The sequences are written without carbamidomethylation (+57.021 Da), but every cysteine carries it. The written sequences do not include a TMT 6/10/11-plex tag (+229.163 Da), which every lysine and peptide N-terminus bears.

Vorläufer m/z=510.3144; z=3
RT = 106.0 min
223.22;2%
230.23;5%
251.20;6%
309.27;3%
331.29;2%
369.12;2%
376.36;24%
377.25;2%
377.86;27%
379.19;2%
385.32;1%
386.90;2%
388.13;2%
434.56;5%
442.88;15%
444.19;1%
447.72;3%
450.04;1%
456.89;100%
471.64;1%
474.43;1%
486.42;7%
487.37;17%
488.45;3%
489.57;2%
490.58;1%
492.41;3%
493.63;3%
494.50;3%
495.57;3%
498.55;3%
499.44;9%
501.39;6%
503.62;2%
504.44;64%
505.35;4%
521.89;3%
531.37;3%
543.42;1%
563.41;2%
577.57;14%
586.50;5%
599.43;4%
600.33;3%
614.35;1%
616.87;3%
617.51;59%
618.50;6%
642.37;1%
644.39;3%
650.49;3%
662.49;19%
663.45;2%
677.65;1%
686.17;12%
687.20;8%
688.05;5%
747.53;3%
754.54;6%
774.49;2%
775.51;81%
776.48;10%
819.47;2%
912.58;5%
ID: TLSMLHLQK - 99%
Modified residues: only the fixed ones | Elemental formula: C63[13C]8H123N15[15N]2O17S | Precursor error: +0.1 ppm | Intensity explained: 77% | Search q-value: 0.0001 | From protein: NLR family CARD domain-containing protein 3 (NLRC3, Q7RTR2) | Protein's organism: Homo sapiens | Neutral mass: 1527.921 Da | Residues whose order the peaks leave open: T1-S3
Assigned peaks:
223.22;2% (?)
230.23;5% (?)
251.20;6% (?)
309.27;3% (y3²⁺)
331.29;2% (?)
369.12;2% (?)
376.36;24% (y1)
377.25;2% (y1+i)
377.86;27% (y4²⁺)
379.19;2% (?)
385.32;1% (?)
386.90;2% (?)
388.13;2% (?)
434.56;5% (y5²⁺)
442.88;15% (?)
444.19;1% (?)
447.72;3% (?)
450.04;1% (?)
456.89;100% (b6²⁺)
471.64;1% (?)
474.43;1% (?)
486.42;7% (y2-H2O)
487.37;17% (y2-NH3)
488.45;3% (y2-NH3+i)
489.57;2% (?)
490.58;1% (?)
492.41;3% (?)
493.63;3% (?)
494.50;3% (?)
495.57;3% (?)
498.55;3% (?)
499.44;9% (?)
501.39;6% (?)
503.62;2% (?)
504.44;64% (y2)
505.35;4% (y2+i)
521.89;3% (?)
531.37;3% (b3)
543.42;1% (?)
563.41;2% (?)
577.57;14% (b8²⁺)
586.50;5% (?)
599.43;4% (?)
600.33;3% (?)
614.35;1% (?)
616.87;3% (?)
617.51;59% (y3)
618.50;6% (y3+i)
642.37;1% (?)
644.39;3% (b4-H2O)
650.49;3% (?)
662.49;19% (b4)
663.45;2% (b4+i)
677.65;1% (?)
686.17;12% (?)
687.20;8% (?)
688.05;5% (?)
747.53;3% (?)
754.54;6% (y4)
774.49;2% (?)
775.51;81% (b5)
776.48;10% (b5+i)
819.47;2% (?)
912.58;5% (b6)

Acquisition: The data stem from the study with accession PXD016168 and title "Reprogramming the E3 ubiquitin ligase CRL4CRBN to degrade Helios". The biological source of the sample is Homo sapiens. Recorded for this sample: run type: fraction series; strain: Jurkat; material: cells; health: T-cell acute lymphoblastic leukemia cell line; time: 4 hours; tmt channels: vehicle (DMSO) x3, ALV1 1 µM, ALV2 1 µM; fraction: 14. The proteins had been digested by trypsin. Instrument = Orbitrap Fusion Lumos; fragmentation = CID. The fragment scans are low resolution (about ±0.5 m/z).